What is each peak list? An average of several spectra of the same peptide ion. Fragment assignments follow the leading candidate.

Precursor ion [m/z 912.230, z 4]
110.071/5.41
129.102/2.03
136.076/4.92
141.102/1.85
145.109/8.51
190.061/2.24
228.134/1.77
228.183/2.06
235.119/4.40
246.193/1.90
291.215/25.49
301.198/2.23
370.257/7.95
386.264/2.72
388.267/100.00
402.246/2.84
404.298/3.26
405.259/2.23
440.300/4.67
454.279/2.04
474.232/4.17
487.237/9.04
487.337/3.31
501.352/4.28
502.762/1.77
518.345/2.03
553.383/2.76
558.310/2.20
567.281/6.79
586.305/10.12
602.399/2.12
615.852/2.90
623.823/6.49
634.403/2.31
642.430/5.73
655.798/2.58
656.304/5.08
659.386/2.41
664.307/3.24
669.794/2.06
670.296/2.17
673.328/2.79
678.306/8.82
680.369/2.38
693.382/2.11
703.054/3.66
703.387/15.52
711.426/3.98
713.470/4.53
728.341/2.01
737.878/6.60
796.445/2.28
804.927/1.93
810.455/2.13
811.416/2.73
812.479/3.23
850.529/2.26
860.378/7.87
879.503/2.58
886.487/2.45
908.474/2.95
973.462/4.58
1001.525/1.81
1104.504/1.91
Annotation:
291.22: y(1)
388.27: y(2)
501.35: y(3)
602.40: y(4)
879.50: y(6)
487.24: b(3)
586.31: b(4)
860.38: b(6)
973.46: b(7)
1104.50: b(8)
678.31: b(10)^2
370.26: y(2)-H2O
669.79: b(10)-NH3^2
558.31: a(4)
228.13: internal NI
711.43: internal PLNK[iTRAQ4plex]N
110.07: imm(H)
136.08: imm(Y)
145.11: intact tag
670.30: b(10)-NH3^2 iso1
Leading candidate: [iTRAQ4plex]-NNNVC[Carbamidomethyl]NIMNHVTPLNK[iTRAQ4plex]NPYQLNYTIPK[iTRAQ4plex] (prob. 90%)
Formula: C152[13C]9H257N44[15N]3O45S2
Theoretical neutral mass: 3644.8921 Da
Cleavages seen: 11 of 26

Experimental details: Biological source: Plasmodium falciparum. Ion dissociation was performed by HCD.